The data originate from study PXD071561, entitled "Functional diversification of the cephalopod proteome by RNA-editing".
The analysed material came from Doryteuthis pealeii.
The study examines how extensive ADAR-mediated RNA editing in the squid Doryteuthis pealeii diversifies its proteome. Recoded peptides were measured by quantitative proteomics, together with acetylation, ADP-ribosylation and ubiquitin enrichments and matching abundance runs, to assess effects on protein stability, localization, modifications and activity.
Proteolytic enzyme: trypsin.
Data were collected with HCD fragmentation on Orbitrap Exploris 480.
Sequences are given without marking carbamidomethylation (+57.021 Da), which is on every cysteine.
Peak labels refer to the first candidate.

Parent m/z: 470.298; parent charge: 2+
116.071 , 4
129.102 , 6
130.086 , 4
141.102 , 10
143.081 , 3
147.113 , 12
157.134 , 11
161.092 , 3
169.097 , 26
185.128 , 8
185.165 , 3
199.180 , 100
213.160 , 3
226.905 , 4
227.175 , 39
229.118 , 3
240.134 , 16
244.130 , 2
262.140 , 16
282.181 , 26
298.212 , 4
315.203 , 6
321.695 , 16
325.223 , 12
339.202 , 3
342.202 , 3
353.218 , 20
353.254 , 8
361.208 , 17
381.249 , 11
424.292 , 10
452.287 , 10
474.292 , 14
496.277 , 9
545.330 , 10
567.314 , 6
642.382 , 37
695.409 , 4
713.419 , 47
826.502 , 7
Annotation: 147.113 y1+ +K; 262.140 y2+ +D; 361.208 y3+ +V; 474.292 y4+ +L; 545.330 y5+ +A; 642.382 y6+ +P; 321.695 y6++; 713.419 y7+ +A; 826.502 y8+ +I; 227.175 b2+ +II; 298.212 b3+ +A; 129.102 y1-H2O+; 130.086 y1-NH3+; 244.130 y2-H2O+; 695.409 y7-H2O+; 199.180 a2+; 141.102 int(AP-CO); 157.134 int(IA-CO); 169.097 int(AP); 185.128 int(IA); 185.165 int(LV-CO); 213.160 int(LV); 240.134 int(APA); 282.181 int(IAP); 353.218 int(IAPA); 381.249 int(PALV); 496.277 int(PALVD)
Sequence: IIAPALVDK, 99%
Mods: none | Formula: C44H78N10O12 | Intensity explained: 87% | Cleavages seen: 8 of 8 | Protein: Enolase (O02654) | Stretches of unproven order: none